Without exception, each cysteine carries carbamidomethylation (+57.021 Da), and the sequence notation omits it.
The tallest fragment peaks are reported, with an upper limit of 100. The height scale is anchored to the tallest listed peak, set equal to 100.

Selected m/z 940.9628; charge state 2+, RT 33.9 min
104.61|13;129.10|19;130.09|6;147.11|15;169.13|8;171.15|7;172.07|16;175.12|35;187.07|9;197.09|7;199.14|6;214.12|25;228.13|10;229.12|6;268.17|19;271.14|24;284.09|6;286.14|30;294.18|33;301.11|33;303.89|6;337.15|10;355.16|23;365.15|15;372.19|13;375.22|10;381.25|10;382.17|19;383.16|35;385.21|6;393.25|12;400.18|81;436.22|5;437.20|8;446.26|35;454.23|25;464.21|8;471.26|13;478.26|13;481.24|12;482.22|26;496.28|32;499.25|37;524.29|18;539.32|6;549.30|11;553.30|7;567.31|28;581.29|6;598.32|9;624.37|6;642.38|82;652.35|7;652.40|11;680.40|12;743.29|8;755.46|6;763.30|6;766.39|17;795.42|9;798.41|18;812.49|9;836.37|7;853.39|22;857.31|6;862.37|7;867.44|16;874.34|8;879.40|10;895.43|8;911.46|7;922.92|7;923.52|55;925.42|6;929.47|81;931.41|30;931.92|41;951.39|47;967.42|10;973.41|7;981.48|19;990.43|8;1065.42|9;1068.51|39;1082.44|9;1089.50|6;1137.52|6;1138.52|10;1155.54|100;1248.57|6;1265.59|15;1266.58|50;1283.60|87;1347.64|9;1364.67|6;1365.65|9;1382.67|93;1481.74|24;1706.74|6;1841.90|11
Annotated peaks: {"y1 +K": 147.11, "y2 +F": 294.18, "y3 +V": 393.25, "y4 +M": 524.29, "y5 +Q": 652.35, "y6 +N": 766.39, "y7 +T": 867.44, "y8 +N": 981.48, "y9 +S": 1068.51, "y10 +S": 1155.54, "y11 +Q": 1283.60, "y12 +V": 1382.67, "y13 +V": 1481.74, "b2 +VN": 214.12, "b3 +G": 271.14, "b4 +E": 400.18, "b5 +V": 499.25, "b6 +V": 598.32, "y1-H2O": 129.10, "y1-NH3": 130.09, "y10-NH3": 1138.52, "y11-H2O": 1265.59, "y11-NH3": 1266.58, "y12-H2O": 1364.67, "y12-NH3": 1365.65, "b2-NH3": 197.09, "b4-H2O": 382.17, "b4-NH3": 383.16, "b5-H2O": 481.24, "b5-NH3": 482.22, "b6-NH3": 581.29, "a4": 372.19, "a5": 471.26, "int VV-CO": 171.15, "int NG": 172.07, "int GE": 187.07, "int VV": 199.14, "int VQ": 228.13, "int EV": 229.12, "int GEV": 286.14, "int NGE": 301.11, "int GEVV": 385.21}
Call: VNGEVVQSSNTNQMVFK
Certainty: confident
Other candidates: none close
Modifications: none; Chemical formula: C79H129N23O28S; Calculated mass: 1879.9098 Da; Mass error: +0.7 ppm; Share of listed intensity explained: 52%; Cleavages seen: 15 of 16; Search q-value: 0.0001; Protein: Oxaloacetate tautomerase FAHD2B, mitochondrial (FAHD2B, Q6P2I3); Protein's organism: Homo sapiens; Neutral mass: 1879.911 Da

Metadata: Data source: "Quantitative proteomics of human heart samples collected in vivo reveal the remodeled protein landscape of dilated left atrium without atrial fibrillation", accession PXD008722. Sample species: Homo sapiens. Proteins were proteolysed with trypsin. Precursors were fragmented using HCD; instrument: Q Exactive.